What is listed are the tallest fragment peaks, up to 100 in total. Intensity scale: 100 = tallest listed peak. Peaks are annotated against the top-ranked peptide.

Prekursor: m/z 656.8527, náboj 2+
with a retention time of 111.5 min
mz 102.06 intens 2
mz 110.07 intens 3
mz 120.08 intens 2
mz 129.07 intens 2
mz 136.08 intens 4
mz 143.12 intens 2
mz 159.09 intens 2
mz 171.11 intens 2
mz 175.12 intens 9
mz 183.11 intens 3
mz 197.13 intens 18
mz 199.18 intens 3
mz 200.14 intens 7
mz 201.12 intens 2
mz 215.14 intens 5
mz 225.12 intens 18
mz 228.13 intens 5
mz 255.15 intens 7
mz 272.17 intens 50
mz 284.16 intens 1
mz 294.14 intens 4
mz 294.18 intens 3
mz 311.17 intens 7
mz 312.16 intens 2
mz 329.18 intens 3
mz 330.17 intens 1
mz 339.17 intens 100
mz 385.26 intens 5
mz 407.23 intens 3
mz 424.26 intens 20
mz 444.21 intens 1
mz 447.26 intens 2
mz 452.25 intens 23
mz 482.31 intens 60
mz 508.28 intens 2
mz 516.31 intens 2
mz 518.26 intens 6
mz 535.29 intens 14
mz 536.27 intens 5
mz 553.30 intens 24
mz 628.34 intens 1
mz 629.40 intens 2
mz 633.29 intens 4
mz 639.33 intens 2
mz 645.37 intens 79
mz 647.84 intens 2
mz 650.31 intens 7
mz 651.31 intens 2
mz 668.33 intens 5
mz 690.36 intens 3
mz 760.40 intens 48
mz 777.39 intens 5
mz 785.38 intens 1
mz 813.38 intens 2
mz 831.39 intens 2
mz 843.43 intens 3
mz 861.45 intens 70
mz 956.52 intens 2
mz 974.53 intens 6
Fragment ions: 175.12 (y1), 272.17 (y2), 385.26 (y3), 482.31 (y4), 645.37 (y5), 760.40 (y6), 861.45 (y7), 974.53 (y8), 225.12 (b2), 339.17 (b3), 452.25 (b4), 553.30 (b5), 668.33 (b6), 831.39 (b7), 255.15 (y2-NH3), 628.34 (y5-NH3), 843.43 (y7-H2O), 956.52 (y8-H2O), 535.29 (b5-H2O), 536.27 (b5-NH3), 650.31 (b6-H2O), 813.38 (b7-H2O), 197.13 (a2), 311.17 (a3), 424.26 (a4), 647.84 (p-H2O(2+)), 200.14 (internal IN-CO), 215.14 (internal LT), 228.13 (internal IN), 312.16 (internal LTD-H2O), 329.18 (internal NLT), 330.17 (internal LTD), 444.21 (internal NLTD), 136.08 (immonium Y)
Call: [Gln->pyro-Glu]-QINLTDYPIPR
ID confidence: confident, 99%
Not ruled out: none in contention
Modified residues: cyclisation to pyroglutamate on the N-terminus
Molecular formula: C60H93N15O18
Calculated mass: 1311.6823 Da
Precursor mass error: +6.5 ppm
Share of listed intensity explained: 90%
Backbone bonds with an ion: 9 of 10
Source protein: Transcription factor 20 (TCF20, Q9UGU0)
Protein positions: 833-843
Taxon: Homo sapiens
Neutral mass: 1311.691 Da

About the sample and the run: Material from Homo sapiens was analysed. Recorded for this sample: strain: U2OS; material: cells; method: Q Exactive HF. Digestion of the proteins employed trypsin. MS2 fragmentation method: HCD.